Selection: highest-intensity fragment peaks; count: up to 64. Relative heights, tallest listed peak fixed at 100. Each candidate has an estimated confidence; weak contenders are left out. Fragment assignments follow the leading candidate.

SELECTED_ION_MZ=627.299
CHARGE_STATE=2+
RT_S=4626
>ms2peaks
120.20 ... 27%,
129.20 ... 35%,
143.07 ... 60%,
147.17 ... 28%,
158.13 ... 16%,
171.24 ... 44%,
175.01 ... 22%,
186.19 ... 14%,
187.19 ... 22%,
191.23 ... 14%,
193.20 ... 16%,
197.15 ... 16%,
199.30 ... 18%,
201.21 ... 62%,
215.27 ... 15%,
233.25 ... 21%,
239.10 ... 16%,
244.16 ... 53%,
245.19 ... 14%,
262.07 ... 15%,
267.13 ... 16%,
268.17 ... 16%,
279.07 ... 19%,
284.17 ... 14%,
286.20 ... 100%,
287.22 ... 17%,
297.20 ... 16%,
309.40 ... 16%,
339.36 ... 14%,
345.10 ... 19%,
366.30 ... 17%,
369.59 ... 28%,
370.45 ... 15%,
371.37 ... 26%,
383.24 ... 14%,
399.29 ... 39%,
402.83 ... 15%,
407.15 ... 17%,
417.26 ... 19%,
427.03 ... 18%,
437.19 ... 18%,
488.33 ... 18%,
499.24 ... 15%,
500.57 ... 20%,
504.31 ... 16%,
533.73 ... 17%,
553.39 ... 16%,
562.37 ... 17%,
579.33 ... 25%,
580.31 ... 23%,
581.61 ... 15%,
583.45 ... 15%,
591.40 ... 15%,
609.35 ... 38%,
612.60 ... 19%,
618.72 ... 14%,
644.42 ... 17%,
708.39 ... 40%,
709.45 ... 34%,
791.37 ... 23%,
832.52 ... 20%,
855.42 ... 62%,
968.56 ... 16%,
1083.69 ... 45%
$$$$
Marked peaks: 120.20 F immonium, 129.20 y(1)-H2O, 143.07 a(2), 147.17 y(1), 171.24 b(2), 244.16 y(2), 286.20 b(3), 371.37 a(4), 399.29 b(4), 504.31 y(4)-H2O, 579.33 y(5), 708.39 y(6), 855.42 y(7), 968.56 y(8), 1083.69 y(9)
Possible sequences:
1. AVDIFEGM(ox)MPK - 50%
2. AVDIFEGMM(ox)PK - 50%
Organism: Deinococcus radiodurans | Measured neutral mass: 1252.583 Da

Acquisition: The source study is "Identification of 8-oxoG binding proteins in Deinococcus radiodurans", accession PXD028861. Taxonomy: Deinococcus radiodurans R1 = ATCC 13939 = DSM 20539. Recorded for this sample: strain: R1 (ATCC 13939); material: whole-cell lysate; genotype: wild type; treatment: 8-oxoG-modified RNA bait; medium: TGY; time: harvested at OD600 0.8; extract: RNA affinity pull-down eluate. Protein digestion was performed with trypsin. Method used for fragmentation: HCD. MS2 resolution: low (0.5 m/z tolerance).